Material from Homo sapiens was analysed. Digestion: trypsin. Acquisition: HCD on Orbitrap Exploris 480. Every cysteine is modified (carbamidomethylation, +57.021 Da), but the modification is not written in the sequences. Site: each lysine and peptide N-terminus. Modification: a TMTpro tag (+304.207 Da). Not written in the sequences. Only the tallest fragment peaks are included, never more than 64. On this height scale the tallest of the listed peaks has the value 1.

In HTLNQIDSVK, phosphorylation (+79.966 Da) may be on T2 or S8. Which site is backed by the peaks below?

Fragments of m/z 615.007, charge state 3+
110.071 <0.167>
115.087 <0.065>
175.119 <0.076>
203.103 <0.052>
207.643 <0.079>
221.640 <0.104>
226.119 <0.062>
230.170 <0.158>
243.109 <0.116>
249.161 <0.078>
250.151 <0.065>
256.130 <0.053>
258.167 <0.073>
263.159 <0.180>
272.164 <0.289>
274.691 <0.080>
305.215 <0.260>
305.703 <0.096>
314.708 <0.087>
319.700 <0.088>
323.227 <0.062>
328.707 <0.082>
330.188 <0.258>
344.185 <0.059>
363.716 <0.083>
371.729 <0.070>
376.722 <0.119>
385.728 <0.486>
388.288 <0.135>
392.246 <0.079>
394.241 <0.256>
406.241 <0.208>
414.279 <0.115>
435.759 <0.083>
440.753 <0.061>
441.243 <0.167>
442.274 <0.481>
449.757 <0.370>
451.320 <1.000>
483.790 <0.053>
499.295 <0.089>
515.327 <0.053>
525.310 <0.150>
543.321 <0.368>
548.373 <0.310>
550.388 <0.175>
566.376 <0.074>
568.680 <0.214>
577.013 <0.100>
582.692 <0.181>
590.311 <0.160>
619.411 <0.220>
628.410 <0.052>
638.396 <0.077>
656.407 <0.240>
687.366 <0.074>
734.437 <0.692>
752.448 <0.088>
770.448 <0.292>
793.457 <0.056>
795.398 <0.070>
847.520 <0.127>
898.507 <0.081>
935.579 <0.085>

Ion(s) b4++ at 385.728, b5++ at 449.757 and b2 at 543.321: match for S8, no match for T2. With the modification at S8, the peptide reads HTLNQIDS(ph)VK.

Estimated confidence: high, 99%
Fragment ions: 451.320 y1, 550.388 y2, 442.274 b1, 221.640 b1++, 543.321 b2, 272.164 b2++, 656.407 b3, 328.707 b3++, 770.448 b4, 385.728 b4++, 898.507 b5, 449.757 b5++, 619.411 y3-H3PO4, 734.437 y4-H3PO4, 847.520 y5-H3PO4, 525.310 b2-H2O, 263.159 b2-H2O++, 638.396 b3-H2O, 319.700 b3-H2O++, 376.722 b4-H2O++, 440.753 b5-H2O++, 441.243 b5-NH3++, 414.279 a1, 515.327 a2, 628.410 a3, 243.109 int(NQ), 110.071 imm(H), 305.215 tag ion